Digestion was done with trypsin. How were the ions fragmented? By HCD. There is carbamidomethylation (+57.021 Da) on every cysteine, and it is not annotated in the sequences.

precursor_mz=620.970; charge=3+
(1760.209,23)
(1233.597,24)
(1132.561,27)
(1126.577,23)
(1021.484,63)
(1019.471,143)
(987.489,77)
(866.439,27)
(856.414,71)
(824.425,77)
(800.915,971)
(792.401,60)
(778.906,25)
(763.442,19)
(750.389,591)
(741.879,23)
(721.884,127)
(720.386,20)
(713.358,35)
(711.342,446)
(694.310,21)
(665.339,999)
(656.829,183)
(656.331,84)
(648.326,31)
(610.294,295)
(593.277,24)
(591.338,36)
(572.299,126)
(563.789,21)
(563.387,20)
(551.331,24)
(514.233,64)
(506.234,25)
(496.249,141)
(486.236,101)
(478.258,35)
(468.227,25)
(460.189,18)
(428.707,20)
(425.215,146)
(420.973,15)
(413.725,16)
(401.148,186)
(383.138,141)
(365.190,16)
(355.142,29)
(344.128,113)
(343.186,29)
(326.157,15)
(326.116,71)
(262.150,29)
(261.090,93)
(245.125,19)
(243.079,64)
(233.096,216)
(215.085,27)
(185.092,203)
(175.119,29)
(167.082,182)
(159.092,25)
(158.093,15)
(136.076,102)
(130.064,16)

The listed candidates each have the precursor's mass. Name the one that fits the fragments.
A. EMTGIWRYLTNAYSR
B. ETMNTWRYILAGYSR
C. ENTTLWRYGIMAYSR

EMTGIWRYLTNAYSR, option A. Series b and y, matched ions: 15 for A, 5 for B and 5 for C.

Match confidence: 0.90
What each peak is: y10++ at 665.339, y13++ at 800.915, y12++ at 750.389, y6+ at 711.342, y5+ at 610.294, a2+ at 233.096, b4-H2O+ at 401.148, y10-NH3++ at 656.829, y3+ at 425.215, b8-H2O+ at 1019.471, y4+ at 496.249, y11++ at 721.884, y9++ at 572.299, b3-H2O+ at 344.128, immonium Y at 136.076, b2+ at 261.090, y10-H2O++ at 656.331, y8+ at 987.489, y7+ at 824.425, b7-H2O+ at 856.414, b5-H2O+ at 514.233, b2-H2O+ at 243.079, y13-NH3++ at 792.401, int. WR at 343.186, y2+ at 262.150, y1+ at 175.119, y14++ at 866.439, b9-H2O+ at 1132.561, immonium W at 159.092, b10-H2O+ at 1233.597, y12-NH3++ at 741.879, y9-NH3++ at 563.789, y6-NH3+ at 694.310, b7-H2O++ at 428.707, y2-NH3+ at 245.125, y1-NH3+ at 158.093